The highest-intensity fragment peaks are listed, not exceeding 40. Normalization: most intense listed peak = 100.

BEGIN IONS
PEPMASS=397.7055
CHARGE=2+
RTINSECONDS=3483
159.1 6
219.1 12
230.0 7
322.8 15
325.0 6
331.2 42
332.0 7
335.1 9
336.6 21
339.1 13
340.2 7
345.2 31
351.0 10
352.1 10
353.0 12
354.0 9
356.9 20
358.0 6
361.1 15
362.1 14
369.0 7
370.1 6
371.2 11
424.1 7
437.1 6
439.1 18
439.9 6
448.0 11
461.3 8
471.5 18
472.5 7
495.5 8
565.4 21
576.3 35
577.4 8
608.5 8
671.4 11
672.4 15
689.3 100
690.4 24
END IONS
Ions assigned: 219.1: y2, 437.1: y4, 565.4: y5, 230.0: b2, 576.3: b5, 689.3: b6, 345.2: b6++, 331.2: y6-H2O++, 671.4: b6-H2O, 672.4: b6-NH3, 577.4: b5 iso1, 690.4: b6 iso1
Possible sequences:
  DNKFAIS | almost certain
Modifications: none
Chemical formula: C35H55N9O12
Calculated mass: 793.3970 Da
Protein match: Protein vip1 (vip1, P87216)
Protein positions: 163-169
Precursor neutral mass: 793.396 Da
Order not fixed by the main ion series: D1-N2, F4-A5

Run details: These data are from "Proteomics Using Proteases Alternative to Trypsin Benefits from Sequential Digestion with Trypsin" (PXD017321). The sample comes from Schizosaccharomyces pombe OY26. Cells lysed in RIPA with protease inhibitors, short in-gel run on 4-12% Bis-Tris gel, reduction/alkylation, in-gel digestion (AspN or GluC, 16 h), C18 StageTip desalting; nanoLC C18 110 min gradient, Orbitrap Elite, top-20 CID in ion trap. Recorded for this sample: strain: oy26; material: whole cell lysate; extract: in-gel digest with AspN. The enzyme used for digestion was Asp-N. How were the spectra acquired? On LTQ Orbitrap Elite, using CID. MS2 resolution: low (0.5 m/z tolerance).